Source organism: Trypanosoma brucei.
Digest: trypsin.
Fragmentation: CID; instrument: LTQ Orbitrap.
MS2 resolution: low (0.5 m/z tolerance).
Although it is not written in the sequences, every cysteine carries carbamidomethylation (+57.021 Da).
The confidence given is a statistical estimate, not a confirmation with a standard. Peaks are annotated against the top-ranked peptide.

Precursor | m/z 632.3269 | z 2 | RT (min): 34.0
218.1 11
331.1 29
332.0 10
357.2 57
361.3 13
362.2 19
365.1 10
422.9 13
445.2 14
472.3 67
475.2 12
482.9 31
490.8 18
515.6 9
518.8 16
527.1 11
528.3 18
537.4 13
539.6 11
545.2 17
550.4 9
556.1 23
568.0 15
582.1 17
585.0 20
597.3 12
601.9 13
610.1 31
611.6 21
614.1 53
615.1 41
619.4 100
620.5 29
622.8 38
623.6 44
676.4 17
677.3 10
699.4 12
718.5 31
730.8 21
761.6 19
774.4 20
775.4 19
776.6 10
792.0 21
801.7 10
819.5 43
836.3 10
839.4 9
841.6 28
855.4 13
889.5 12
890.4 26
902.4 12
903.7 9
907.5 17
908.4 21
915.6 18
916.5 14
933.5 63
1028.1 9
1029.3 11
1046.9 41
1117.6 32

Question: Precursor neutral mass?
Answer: The m/z less the proton mass (1.00728), all multiplied by 2, is 1262.639 Da.

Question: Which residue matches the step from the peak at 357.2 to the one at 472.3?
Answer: The distance between the peaks is 115.1, which fits the residue mass of aspartate (D), 115.0.

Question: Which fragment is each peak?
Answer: 357.2 -> y3 +PIK, 472.3 -> y4 +D, 619.4 -> y5 +F, 718.5 -> y6 +V, 819.5 -> y7 +T, 933.5 -> y8 +N, 1046.9 -> y9 +L, 218.1 -> b2 +GC, 331.1 -> b3 +L, 445.2 -> b4 +N, 907.5 -> b8, 1117.6 -> b10 +PI, 528.3 -> b5-H2O, 774.4 -> b7-H2O, 889.5 -> b8-H2O, 890.4 -> b8-NH3, 623.6 -> prec-H2O^2, 620.5 -> y5 M+1

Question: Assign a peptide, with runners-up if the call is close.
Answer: GCLNTVFDPIK [99%]

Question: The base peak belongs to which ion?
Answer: The peak at m/z 619.4 is y5: the last 5 residues (FDPIK), charge 1+.